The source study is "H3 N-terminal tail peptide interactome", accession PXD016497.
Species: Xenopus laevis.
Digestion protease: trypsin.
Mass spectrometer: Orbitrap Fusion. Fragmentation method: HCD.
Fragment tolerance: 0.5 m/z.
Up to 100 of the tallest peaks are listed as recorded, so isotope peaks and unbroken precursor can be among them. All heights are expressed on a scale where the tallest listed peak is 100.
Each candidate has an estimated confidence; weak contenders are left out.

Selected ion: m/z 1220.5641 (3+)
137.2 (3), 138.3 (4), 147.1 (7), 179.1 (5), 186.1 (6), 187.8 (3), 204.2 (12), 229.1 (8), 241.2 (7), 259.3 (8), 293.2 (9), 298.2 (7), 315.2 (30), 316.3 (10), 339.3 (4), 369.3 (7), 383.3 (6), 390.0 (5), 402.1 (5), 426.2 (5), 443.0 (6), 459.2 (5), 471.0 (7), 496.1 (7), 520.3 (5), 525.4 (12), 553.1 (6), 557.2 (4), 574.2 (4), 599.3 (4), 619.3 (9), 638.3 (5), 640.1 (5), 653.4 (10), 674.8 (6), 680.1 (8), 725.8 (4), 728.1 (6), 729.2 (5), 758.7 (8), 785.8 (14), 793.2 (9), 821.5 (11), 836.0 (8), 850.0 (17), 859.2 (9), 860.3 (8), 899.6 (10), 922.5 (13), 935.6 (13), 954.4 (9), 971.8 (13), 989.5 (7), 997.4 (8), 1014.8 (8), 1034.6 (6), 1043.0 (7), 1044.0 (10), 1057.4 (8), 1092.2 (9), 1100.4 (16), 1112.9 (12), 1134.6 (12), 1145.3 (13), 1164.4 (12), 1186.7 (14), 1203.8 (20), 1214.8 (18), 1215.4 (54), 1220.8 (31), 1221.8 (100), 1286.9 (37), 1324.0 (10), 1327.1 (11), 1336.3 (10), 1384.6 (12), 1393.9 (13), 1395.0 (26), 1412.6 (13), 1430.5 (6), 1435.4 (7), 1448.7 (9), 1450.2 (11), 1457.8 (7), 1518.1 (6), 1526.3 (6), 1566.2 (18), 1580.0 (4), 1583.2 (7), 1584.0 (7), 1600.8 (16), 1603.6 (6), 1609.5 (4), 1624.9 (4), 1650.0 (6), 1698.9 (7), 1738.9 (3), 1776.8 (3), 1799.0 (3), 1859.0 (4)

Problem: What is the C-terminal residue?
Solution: Lysine, symbol K.

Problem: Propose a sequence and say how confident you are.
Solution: QGEESGSAQDTENLEGETVEFQEDKTPAPLQPAK
Certainty: 0.98

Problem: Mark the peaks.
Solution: 147.1 -> y(1); 186.1 -> b(2); 315.2 -> y(3) or b(3); 443.0 -> y(4); 653.4 -> y(6); 821.5 -> y(8); 850.0 -> y(15)(2+); 899.6 -> y(16)(2+); 922.5 -> y(9); 989.5 -> b(10); 1014.8 -> y(18)(2+); 1043.0 -> y(19)(2+); 1044.0 -> y(29)(3+); 1164.4 -> y(21)(2+); 1214.8 -> prec-H2O(3+); 1336.3 -> y(24)(2+); 1393.9 -> y(25)(2+); 1457.8 -> y(26)(2+); 1609.5 -> b(30)(2+); 1698.9 -> y(15)

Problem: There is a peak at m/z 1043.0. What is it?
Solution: That peak, m/z 1043.0, is y(19)(2+): the last 19 residues (GETVEFQEDKTPAPLQPAK), charge 2+.

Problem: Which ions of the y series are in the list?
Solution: y1, y4, y6, y8, y9, y15, y16, y18, y19, y21, y24, y25, y26 and y29.

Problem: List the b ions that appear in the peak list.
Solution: b2, b10 and b30.